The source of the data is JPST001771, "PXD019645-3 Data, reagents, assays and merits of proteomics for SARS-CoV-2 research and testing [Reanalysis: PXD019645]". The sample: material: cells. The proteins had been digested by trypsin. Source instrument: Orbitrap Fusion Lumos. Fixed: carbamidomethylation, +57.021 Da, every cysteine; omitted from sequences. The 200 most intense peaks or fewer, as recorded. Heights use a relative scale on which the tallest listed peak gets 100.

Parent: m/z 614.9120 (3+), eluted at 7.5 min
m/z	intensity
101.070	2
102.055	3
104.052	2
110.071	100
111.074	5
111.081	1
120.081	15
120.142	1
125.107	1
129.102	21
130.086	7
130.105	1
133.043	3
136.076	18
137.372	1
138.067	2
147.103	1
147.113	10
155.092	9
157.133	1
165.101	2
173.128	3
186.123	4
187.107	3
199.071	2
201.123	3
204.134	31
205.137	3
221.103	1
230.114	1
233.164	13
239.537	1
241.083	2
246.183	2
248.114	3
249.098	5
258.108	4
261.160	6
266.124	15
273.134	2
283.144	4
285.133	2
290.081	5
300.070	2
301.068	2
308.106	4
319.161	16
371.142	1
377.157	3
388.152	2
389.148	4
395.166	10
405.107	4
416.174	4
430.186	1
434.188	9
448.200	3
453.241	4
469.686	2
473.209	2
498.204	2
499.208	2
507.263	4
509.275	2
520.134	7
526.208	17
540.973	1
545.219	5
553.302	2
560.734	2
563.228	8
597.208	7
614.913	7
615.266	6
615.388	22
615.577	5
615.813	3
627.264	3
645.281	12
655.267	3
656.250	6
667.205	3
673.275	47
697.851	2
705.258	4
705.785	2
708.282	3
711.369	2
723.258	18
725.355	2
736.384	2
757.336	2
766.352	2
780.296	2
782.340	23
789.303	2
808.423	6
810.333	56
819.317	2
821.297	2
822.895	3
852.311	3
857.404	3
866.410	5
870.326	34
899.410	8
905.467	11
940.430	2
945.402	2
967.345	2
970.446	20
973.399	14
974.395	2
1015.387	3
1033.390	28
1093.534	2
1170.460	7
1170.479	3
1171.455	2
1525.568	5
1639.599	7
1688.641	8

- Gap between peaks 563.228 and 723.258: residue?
  It works out to 160.030, which fits cysteine (C) with carbamidomethylation (residue mass 160.031).

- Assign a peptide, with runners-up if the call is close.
  HQEMFHYFCEDDGK
Match confidence: confident

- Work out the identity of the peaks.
  immonium Q (101.07), immonium E (102.06), immonium M (104.05), immonium H (110.07), immonium H+i (111.07), immonium F (120.08), y1-18 (129.10), y1-17 (130.09), y1-18+i (130.11), immonium C(cam) (133.04), immonium Y (136.08), y1 (147.11), y2-18 (186.12), y2-17 (187.11), y2 (204.13), y2+i (205.14), QE-28 internal (230.11), b2-18 (248.11), b2-17 (249.10), QE internal (258.11), b2 (266.12), FH internal (285.13), CE internal (290.08), FC internal (308.11), y3 (319.16), b3-18 (377.16), QEM internal (389.15), b3 (395.17), CED internal (405.11), y4-18 (416.17), y4 (434.19), FHY internal (448.20), CEDD internal (520.13), b4 (526.21), y5-18 (545.22), b8^2 (560.73), y5 (563.23), parent^3 (614.91), a5 (645.28), b5-18 (655.27), b5-17 (656.25), b5 (673.28), y6-18 (705.26), y6 (723.26), y12-18^2 (780.30), a6 (782.34), y12^2 (789.30), b6 (810.33), y7-18 (852.31), y7 (870.33), a7 (945.40), b7 (973.40), b7+i (974.40), y8-18 (1015.39), y8 (1033.39), y9 (1170.46), y9+i (1171.46), b12 (1639.60), y13-17 (1688.64)